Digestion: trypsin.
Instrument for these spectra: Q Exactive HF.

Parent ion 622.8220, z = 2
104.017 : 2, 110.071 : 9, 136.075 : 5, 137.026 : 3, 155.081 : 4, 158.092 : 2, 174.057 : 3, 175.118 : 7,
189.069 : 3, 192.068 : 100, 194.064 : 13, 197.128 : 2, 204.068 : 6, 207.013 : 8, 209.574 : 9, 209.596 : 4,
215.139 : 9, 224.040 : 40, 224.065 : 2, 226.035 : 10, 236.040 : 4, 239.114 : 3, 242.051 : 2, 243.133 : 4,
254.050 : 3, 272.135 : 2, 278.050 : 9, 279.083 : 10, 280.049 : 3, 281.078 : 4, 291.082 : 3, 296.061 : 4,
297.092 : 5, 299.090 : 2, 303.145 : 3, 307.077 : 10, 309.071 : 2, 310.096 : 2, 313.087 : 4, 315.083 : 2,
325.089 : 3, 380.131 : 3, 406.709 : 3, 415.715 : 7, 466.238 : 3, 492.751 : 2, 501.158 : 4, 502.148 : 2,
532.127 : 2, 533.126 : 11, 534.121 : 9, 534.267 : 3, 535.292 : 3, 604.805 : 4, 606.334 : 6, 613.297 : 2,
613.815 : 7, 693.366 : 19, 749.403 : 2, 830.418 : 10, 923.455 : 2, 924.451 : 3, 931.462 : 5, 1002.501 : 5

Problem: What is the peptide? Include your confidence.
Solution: ELATHSAFVNR, 0.99

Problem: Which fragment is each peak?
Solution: 110.07 -> imm. H | 158.09 -> y1-17 | 175.12 -> y1 | 215.14 -> a2 | 243.13 -> b2 | 272.14 -> y2-17 | 406.71 -> y7-18^2+ | 415.72 -> y7^2+ | 466.24 -> y8^2+ | 492.75 -> y9-18^2+ | 534.27 -> b5-18 | 535.29 -> y4 | 606.33 -> y5 | 613.82 -> prec-18^2+ | 693.37 -> y6 | 830.42 -> y7 | 931.46 -> y8 | 1002.50 -> y9

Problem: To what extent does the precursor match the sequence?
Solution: Theoretical m/z = 622.8227, thus error = -1.2 ppm.

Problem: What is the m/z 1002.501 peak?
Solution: m/z: 1002.501 | Ion: y9 | Description: the last 9 residues (ATHSAFVNR), charge 1+

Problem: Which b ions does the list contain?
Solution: b2.